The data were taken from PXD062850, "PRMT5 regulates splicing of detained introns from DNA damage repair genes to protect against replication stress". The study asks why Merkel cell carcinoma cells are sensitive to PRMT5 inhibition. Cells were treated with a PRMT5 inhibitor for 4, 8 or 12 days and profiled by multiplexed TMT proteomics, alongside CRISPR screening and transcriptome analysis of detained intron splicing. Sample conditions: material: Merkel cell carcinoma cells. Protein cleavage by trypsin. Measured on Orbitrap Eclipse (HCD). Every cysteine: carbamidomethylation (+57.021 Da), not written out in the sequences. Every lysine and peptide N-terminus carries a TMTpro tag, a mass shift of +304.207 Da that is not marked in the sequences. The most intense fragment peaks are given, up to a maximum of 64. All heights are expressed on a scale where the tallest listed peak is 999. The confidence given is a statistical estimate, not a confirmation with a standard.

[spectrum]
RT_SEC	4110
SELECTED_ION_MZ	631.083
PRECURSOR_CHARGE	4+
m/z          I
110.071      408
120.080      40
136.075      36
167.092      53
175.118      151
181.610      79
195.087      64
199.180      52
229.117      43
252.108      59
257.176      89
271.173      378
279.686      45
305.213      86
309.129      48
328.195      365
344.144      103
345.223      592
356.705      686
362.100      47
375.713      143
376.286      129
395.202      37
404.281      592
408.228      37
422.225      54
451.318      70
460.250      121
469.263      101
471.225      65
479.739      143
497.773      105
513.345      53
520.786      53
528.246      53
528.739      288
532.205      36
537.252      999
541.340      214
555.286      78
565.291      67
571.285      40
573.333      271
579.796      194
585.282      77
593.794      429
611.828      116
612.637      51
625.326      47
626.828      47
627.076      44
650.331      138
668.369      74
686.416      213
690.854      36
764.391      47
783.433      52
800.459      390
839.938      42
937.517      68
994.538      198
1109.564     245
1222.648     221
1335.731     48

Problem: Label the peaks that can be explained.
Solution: 175.118 [y1], 345.223 [y3], 460.250 [y4], 573.333 [y5], 686.416 [y6], 800.459 [y7], 937.517 [y8], 469.263 [y8++], 994.538 [y9], 497.773 [y9++], 1109.564 [y10], 555.286 [y10++], 1222.648 [y11], 611.828 [y11++], 1335.731 [y12], 668.369 [y12++], 839.938 [y15++], 404.281 [b1], 541.340 [b2], 271.173 [b2++], 328.195 [b3++], 356.705 [b4++], 422.225 [b5++], 479.739 [b6++], 537.252 [b7++], 593.794 [b8++], 650.331 [b9++], 764.391 [b11++], 612.637 [b14+++], 783.433 [y7-NH3], 471.225 [b6-NH3++], 528.246 [b7-H2O++], 528.739 [b7-NH3++], 585.282 [b8-NH3++], 376.286 [a1], 513.345 [a2], 626.828 [precursor-NH3++++], 167.092 [GH-CO internal], 195.087 [GH internal], 229.117 [DL internal], 252.108 [HN internal], 309.129 [HNG internal], 344.144 [DDL internal], 362.100 [MDD internal], 110.071 [H immonium], 305.213 [tag ion], 627.076 [precursor-NH3++++ isotope]

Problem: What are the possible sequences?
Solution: VHNGMDDLILDGHNILDGLR (prob. 99%)

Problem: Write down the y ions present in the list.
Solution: y1, y3, y4, y5, y6, y7, y8, y9, y10, y11, y12 and y15.

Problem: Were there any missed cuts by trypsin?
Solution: None.

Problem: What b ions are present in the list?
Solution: b1, b2, b3, b4, b5, b6, b7, b8, b9, b11 and b14.